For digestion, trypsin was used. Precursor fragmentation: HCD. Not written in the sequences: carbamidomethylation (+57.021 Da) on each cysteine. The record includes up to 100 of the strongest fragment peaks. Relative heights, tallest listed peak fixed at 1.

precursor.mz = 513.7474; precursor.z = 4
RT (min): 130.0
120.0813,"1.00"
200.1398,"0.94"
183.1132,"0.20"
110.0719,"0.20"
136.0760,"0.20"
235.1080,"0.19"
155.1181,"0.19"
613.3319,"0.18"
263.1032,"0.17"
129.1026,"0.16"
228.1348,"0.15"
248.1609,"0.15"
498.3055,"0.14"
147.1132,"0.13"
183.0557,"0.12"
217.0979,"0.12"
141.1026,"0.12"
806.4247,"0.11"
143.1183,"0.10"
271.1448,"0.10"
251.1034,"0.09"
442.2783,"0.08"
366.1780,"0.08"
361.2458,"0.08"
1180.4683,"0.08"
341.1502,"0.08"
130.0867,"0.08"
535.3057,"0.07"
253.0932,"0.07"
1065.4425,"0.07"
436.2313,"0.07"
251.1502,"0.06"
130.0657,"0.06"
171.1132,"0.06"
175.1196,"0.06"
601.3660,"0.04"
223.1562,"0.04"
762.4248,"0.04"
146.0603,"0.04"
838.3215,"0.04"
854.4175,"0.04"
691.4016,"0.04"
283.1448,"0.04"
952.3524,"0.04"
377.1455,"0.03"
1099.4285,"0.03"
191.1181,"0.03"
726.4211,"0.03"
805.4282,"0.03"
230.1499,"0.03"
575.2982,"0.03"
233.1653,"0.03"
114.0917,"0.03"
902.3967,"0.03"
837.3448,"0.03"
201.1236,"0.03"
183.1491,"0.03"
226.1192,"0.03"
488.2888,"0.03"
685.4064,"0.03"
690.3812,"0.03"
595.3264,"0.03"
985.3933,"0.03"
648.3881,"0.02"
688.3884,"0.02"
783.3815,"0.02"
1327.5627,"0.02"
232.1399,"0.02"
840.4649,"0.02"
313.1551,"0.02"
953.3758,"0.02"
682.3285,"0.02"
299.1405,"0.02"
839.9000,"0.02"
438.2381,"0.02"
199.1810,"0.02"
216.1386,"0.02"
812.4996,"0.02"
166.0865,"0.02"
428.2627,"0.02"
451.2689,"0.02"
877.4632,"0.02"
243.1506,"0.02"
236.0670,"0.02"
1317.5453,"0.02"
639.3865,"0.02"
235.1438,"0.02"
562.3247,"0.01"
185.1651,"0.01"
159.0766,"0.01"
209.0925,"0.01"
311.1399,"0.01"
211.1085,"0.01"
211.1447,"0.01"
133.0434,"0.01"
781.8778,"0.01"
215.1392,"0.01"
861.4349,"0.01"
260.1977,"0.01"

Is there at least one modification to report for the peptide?
None to report.

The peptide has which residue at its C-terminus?
Lysine (K)

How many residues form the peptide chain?
A total of 16 residues.

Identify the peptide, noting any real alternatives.
NIFDYCRENNIDHITK (99%)

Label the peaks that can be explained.
110.0719 immonium H, 120.0813 immonium F, 129.1026 y1-H2O, 130.0867 y1-NH3, 133.0434 immonium C(cam), 136.0760 immonium Y, 147.1132 y1, 200.1398 a2, 211.1085 b2-NH3, 215.1392 int(IT), 223.1562 int(HI-CO), 228.1348 b2, 230.1499 y2-H2O, 235.1080 int(FD-CO), 248.1609 y2, 251.1502 int(HI), 253.0932 int(DH), 263.1032 int(FD), 361.2458 y3, 366.1780 int(IDH), 498.3055 y4, 595.3264 y5-H2O, 613.3319 y5, 726.4211 y6, 781.8778 y12^2, 840.4649 y7

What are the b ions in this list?
b2.